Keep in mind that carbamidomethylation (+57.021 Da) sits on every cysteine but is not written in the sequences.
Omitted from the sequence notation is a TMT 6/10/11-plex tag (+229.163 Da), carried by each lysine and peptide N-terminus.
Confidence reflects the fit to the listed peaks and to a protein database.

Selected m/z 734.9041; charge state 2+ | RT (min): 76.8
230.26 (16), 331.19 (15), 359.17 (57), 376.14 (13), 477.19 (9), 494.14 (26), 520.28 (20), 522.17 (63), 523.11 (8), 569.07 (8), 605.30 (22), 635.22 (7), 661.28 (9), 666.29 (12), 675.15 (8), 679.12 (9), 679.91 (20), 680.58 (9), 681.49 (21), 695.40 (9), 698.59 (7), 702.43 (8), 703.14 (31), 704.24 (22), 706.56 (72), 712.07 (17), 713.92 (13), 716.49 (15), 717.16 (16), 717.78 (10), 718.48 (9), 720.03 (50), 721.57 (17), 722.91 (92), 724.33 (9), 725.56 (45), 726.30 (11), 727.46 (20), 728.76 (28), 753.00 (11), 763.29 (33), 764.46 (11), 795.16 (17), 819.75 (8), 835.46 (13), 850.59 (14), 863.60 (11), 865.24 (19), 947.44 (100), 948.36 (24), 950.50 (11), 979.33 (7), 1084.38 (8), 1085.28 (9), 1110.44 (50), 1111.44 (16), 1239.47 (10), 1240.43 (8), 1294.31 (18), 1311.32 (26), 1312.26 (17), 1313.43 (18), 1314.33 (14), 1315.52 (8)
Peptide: EYPSPPPSPLR
Confidence: very strong
Modified residues: only the fixed ones
Calculated mass: 1467.7925 Da
Error: +0.8 ppm
Bonds covered: 7 of 10
Peaks accounted for: 331.19 is a1, 359.17 is b1, 494.14 is a2, 522.17 is b2, 523.11 is b2+i, 569.07 is y5, 666.29 is y6, 706.56 is b4, 725.56 is p-H2O^2, 763.29 is y7, 764.46 is y7+i, 850.59 is y8, 947.44 is y9, 948.36 is y9+i, 979.33 is b7-H2O, 1084.38 is b8, 1110.44 is y10, 1111.44 is y10+i

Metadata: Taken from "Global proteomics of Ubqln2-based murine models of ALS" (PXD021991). The study's record names Homo sapiens and Mus musculus. Digestion was done with trypsin. Fragmentation was done with CID. Fragments were measured at unit resolution, so match them within 0.5 m/z.